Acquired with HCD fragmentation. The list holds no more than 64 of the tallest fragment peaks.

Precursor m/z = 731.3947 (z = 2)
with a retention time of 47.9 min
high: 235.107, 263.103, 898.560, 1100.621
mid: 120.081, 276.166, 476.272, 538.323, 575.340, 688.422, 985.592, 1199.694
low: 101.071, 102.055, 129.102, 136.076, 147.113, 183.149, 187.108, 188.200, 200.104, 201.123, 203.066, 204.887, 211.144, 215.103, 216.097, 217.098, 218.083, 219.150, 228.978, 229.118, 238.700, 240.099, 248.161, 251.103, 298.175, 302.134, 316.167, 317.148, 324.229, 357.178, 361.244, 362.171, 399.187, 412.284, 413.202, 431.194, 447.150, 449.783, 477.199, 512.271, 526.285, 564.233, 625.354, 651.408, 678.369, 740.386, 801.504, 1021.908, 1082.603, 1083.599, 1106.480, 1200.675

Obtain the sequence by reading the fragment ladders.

Charge 2+ and m/z 731.3947 put the neutral mass of the precursor at 1460.775 Da.

y ladder from the C-terminus, baseline water + proton = 19.018:
y1 147.113: +128.095 = K
y2 248.161: +101.048 = T
y3 361.244: +113.083 = L/I
y4 476.272: +115.028 = D
y5 575.340: +99.068 = V
y6 688.422: +113.082 = L/I
y7 801.504: +113.082 = L/I
y8 898.560: +97.056 = P
y9 985.592: +87.032 = S
y10 1100.621: +115.029 = D
y11 1199.694: +99.073 = V
How far from the last y ion to MH+? 262.09 = a gap that could be D + F, or M + M

b series, read from the N-terminus, beginning at a proton (1.007):
b2 263.103: +262.096 = a gap that could be D + F, or M + M
b3 362.171: +99.068 = V
b4 477.199: +115.028 = D
b5 564.233: +87.034 = S

Sequence with mass gaps: (262.096 Da)VDSPLLVDLTK. Mass does not tell L from I, so L stands for either.

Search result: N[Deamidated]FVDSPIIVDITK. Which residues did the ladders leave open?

- N[Deamidated]F: calculated 262.095, observed 262.096
The whole peptide comes to 1460.776 Da, against 1460.775 measured.

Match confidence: secure
Labelled peaks:
120.081 → Imm-F
129.102 → y1-H2O
147.113 → y1
183.149 → internal PI-CO
187.108 → internal VD-CO
201.123 → internal DI-CO
203.066 → internal DS
211.144 → internal PI
215.103 → internal VD
229.118 → internal DI
235.107 → a2
248.161 → y2
263.103 → b2
298.175 → internal SPI
302.134 → internal VDS
324.229 → internal PII
361.244 → y3
362.171 → b3
399.187 → internal VDSP
413.202 → internal DSPI
449.783 → y8++
476.272 → y4
477.199 → b4
538.323 → internal PIIVD
564.233 → b5
575.340 → y5
651.408 → internal PIIVDI
688.422 → y6
801.504 → y7
898.560 → y8
985.592 → y9
1082.603 → y10-H2O
1083.599 → y10-NH3
1100.621 → y10
1199.694 → y11